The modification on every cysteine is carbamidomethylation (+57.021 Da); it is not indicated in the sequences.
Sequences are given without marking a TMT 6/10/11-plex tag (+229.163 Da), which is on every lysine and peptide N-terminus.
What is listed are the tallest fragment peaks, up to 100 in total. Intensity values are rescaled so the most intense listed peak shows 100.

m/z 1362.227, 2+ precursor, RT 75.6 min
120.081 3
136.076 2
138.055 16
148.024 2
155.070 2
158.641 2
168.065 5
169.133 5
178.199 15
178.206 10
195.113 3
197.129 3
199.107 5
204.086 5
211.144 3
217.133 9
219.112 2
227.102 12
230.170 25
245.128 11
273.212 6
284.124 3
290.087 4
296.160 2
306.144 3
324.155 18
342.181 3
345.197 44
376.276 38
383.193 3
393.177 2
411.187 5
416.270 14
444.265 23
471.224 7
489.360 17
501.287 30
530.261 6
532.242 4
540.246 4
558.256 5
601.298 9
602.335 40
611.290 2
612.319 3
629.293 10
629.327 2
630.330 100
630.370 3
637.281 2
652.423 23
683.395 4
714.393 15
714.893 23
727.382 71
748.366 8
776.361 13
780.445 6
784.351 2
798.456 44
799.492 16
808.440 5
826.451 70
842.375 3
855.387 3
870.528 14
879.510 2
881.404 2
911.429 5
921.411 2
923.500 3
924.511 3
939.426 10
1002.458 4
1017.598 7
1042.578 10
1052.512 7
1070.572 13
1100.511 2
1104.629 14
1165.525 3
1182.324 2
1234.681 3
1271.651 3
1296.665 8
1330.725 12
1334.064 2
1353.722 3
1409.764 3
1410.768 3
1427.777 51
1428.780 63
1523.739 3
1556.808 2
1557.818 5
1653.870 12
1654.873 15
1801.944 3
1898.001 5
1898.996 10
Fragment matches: 376.276 y1; 489.360 y2; 652.423 y3; 799.492 y4; 870.528 y5; 1017.598 y6; 1104.629 y7; 1330.725 y9; 1427.777 y10; 714.393 y10^2+; 1556.808 y11; 1653.870 y12; 1898.001 y14; 345.197 b1; 444.265 b2; 501.287 b3; 630.330 b4; 727.382 b5; 826.451 b6; 923.500 b7; 1070.572 b8; 1296.665 b10; 1409.764 y10-H2O; 612.319 b4-H2O; 808.440 b6-H2O; 416.270 a2; 602.335 a4; 798.456 a6; 1042.578 a8; 169.133 int PV-CO; 195.113 int PP; 197.129 int PV; 199.107 int EP-CO; 217.133 int PF-CO; 219.112 int FA; 227.102 int EP; 245.128 int PF; 284.124 int GEP; 306.144 int SFA; 324.155 int PEP; 342.181 int PFP; 383.193 int VGEP; 411.187 int PPES; 471.224 int PFPE; 532.242 int PESFA; 558.256 int PPESF; 629.293 int PPESFA; 637.281 int PEPPES; 120.081 immonium F; 136.076 immonium Y; 230.170 whole tag; 714.893 y10^2+ isotope; 924.511 b7 isotope; 1410.768 y10-H2O isotope; 1428.780 y10 isotope; 1557.818 y11 isotope; 1654.873 y12 isotope; 1898.996 y14 isotope
First choice: DVGEPVPFPEPPESFAFYIK (0.99)
Elemental formula: C126[13C]8H193N23[15N]2O35; Calculated mass: 2722.4300 Da; Explained intensity: 83%; Cleavages seen: 18 of 19; Protein's organism: Mus musculus; Observed mass: 2722.439 Da; Order taken from the database: P12-E13

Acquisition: The biological material was derived from Mus musculus. Sample details: run type: fraction series; material: liver; genotype: Hlcs floxed; time: 24 h fasted; tmt mix: eGFP-injected control and iCre-injected Hlcs liver knockout; fraction: 5. Digestion was done with trypsin. The fragmentation method was HCD, and the measurements were made on Orbitrap Fusion Lumos.